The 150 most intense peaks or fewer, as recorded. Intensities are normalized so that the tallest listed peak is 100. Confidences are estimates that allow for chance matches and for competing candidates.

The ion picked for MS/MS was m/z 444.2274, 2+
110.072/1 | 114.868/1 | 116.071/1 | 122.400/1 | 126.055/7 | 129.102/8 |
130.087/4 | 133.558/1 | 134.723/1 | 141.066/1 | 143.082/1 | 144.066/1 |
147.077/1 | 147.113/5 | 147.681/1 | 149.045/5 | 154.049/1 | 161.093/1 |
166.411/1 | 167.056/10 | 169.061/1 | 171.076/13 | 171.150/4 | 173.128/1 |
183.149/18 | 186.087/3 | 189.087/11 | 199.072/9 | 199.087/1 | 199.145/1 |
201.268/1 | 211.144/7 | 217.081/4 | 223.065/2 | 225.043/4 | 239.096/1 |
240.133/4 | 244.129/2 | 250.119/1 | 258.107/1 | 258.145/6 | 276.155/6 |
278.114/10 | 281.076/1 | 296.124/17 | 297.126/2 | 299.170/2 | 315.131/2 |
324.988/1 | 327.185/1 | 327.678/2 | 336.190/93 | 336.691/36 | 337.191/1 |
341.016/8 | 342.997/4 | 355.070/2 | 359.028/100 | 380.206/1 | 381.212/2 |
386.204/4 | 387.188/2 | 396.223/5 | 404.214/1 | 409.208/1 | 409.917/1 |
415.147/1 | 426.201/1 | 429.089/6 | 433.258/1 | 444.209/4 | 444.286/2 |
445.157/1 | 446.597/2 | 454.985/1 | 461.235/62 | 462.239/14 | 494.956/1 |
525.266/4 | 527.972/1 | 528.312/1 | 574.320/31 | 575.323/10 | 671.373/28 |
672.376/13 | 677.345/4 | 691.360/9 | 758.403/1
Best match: ESPLGQEK (0.99)
Modified residues: none
Calculated mass: 886.4396 Da
Precursor mass error: +0.7 ppm
Intensity explained: 64%
Cleavages seen: 7 of 7
Source protein: Cyclin-H (CCNH, P51946)
Species: Homo sapiens
Precursor neutral mass: 886.440 Da
Annotation: y1-H2O at 129.102, y1-NH3 at 130.087, y1 at 147.113, int PL-CO at 183.149, int GQ at 186.087, a2 at 189.087, b2-H2O at 199.072, int PL at 211.144, b2 at 217.081, int QE at 258.107, y2-H2O at 258.145, y2 at 276.155, b3-H2O at 296.124, b3-H2O+i at 297.126, int LGQ at 299.170, int GQE at 315.131, y6-H2O^2 at 327.185, y6-NH3^2 at 327.678, y6^2 at 336.190, y6^2+i at 336.691, y6^2+2i at 337.191, y3-H2O at 386.204, y3-NH3 at 387.188, int PLGQ at 396.223, y3 at 404.214, b4-H2O at 409.208, y4 at 461.235, y4+i at 462.239, int PLGQE at 525.266, y5 at 574.320, y5+i at 575.323, y6 at 671.373, y6+i at 672.376, y7 at 758.403

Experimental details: The sample comes from Homo sapiens. Digestion: trypsin. MS/MS fragmentation: HCD.